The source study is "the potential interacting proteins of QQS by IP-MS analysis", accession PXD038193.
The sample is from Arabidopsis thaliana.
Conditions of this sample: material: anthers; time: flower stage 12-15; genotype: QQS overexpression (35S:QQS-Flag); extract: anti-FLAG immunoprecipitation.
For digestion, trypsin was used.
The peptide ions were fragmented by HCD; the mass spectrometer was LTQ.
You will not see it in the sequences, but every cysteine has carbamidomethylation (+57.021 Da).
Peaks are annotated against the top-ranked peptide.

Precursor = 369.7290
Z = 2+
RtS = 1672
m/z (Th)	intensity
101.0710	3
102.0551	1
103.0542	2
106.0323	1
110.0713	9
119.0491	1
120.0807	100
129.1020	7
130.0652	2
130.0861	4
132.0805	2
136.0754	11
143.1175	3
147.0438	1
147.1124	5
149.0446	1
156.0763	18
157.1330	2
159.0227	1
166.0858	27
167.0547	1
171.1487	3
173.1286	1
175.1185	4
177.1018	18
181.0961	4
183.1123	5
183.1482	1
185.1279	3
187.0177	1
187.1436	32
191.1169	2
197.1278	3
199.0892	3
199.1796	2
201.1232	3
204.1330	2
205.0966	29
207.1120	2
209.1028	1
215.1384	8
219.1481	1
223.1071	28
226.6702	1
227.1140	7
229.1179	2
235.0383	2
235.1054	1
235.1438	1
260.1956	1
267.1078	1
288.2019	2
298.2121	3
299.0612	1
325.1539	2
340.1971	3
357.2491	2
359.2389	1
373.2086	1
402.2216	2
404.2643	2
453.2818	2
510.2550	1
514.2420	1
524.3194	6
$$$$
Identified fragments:
ion	m/z
y1 +H	156.0763
y2 +A	227.1140
y3 +L	340.1971
y4 +L	453.2818
y5 +A	524.3194
b2 +TL	215.1384
y2-H2O	209.1028
b2-H2O	197.1278
a2	187.1436
int(LAL)	298.2121
immonium H	110.0713
Sequence: TLALLAH
Reliability: 0.75
Lower-ranked matches: none close